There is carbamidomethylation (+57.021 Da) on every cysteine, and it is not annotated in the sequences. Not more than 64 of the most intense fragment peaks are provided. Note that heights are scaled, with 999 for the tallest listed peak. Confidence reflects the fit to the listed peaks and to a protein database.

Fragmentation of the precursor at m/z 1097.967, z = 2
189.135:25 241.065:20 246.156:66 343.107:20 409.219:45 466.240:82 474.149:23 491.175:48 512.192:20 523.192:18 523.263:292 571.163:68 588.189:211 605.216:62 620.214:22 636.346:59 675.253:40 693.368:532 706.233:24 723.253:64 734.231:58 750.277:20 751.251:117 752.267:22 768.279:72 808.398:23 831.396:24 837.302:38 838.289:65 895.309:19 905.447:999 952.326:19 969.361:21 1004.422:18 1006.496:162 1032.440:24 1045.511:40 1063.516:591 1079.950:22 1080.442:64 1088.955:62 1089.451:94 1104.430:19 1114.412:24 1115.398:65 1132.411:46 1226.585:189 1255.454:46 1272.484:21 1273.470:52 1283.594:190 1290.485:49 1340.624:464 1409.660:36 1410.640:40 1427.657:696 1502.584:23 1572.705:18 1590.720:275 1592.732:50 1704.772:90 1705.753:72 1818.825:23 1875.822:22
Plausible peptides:
#1 MGMGNNYSGGYGTPDGLGGYGR(me) 99%
Modified residues: methylation on R22
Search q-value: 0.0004
Protein: Heterogeneous nuclear ribonucleoprotein H3 (HNRNPH3, P31942)
Protein's organism: Homo sapiens
Neutral mass: 2193.919 Da
Order not fixed by the main ion series: G2-M3
Explained peaks:
- 189.14: y1
- 246.16: y2
- 409.22: y3
- 466.24: y4
- 474.15: b5-NH3
- 491.18: b5
- 523.26: y5
- 588.19: b6-NH3
- 605.22: b6
- 636.35: y6
- 693.37: y7
- 750.28: b7-H2O
- 751.25: b7-NH3
- 768.28: b7
- 808.40: y8
- 837.30: b8-H2O
- 838.29: b8-NH3
- 895.31: b9-NH3
- 905.45: y9
- 952.33: b10-NH3
- 969.36: b10
- 1006.50: y10
- 1032.44: y21++
- 1045.51: y11-H2O
- 1063.52: y11
- 1088.96: parent-H2O++
- 1089.45: parent-NH3++
- 1104.43: a11
- 1114.41: b11-H2O
- 1115.40: b11-NH3
- 1132.41: b11
- 1226.59: y12
- 1272.48: b13-H2O
- 1273.47: b13-NH3
- 1283.59: y13
- 1290.49: b13
- 1340.62: y14
- 1409.66: y15-H2O
- 1410.64: y15-NH3
- 1427.66: y15
- 1502.58: b15
- 1572.71: y16-H2O
- 1590.72: y16
- 1704.77: y17
- 1818.83: y18
- 1875.82: y19

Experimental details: Sample: Homo sapiens. Cleaved with trypsin. The technique used to fragment the peptides was HCD.